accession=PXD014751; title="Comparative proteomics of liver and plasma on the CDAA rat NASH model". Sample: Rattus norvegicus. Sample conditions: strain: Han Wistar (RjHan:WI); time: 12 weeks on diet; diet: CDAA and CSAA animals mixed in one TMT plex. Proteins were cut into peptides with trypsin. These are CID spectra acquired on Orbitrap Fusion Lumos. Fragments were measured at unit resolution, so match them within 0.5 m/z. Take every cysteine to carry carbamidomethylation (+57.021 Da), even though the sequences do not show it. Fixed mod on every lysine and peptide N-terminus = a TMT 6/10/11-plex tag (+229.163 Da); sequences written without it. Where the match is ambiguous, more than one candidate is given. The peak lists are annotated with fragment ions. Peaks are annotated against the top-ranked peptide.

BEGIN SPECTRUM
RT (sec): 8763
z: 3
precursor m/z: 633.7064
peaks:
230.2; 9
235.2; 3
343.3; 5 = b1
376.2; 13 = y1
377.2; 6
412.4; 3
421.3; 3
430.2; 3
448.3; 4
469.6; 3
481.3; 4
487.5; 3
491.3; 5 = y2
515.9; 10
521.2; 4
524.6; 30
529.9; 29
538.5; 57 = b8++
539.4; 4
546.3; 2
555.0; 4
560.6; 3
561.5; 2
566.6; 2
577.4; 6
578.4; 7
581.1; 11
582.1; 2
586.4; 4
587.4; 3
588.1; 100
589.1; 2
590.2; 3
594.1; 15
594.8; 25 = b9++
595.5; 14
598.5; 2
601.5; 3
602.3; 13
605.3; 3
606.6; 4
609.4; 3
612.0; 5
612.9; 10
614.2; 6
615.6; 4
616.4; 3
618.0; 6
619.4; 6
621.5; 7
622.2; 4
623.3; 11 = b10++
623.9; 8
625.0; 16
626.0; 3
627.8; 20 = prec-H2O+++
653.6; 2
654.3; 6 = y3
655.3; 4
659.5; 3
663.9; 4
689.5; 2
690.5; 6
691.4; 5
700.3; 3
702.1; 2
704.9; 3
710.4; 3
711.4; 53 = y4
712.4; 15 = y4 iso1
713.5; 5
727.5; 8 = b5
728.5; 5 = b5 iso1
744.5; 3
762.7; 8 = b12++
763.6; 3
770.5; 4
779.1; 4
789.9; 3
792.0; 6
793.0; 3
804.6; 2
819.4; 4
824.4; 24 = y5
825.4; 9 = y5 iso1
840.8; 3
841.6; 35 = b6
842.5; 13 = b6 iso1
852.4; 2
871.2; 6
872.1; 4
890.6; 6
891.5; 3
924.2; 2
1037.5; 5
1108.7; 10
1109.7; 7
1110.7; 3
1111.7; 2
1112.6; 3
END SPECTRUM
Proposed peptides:
* LVTALNPHIGYDK - 0.99
PTMs: only the fixed ones
Chemical formula: C82[13C]8H145N19[15N]2O23
Monoisotopic mass: 1898.1031 Da
Share of listed intensity explained: 37%
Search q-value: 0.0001
From protein: Fumarate hydratase, mitochondrial (Fh, P14408)
Protein positions: 452-464
Neutral mass: 1898.097 Da
Stretches of unproven order: V2-L5, P7-H8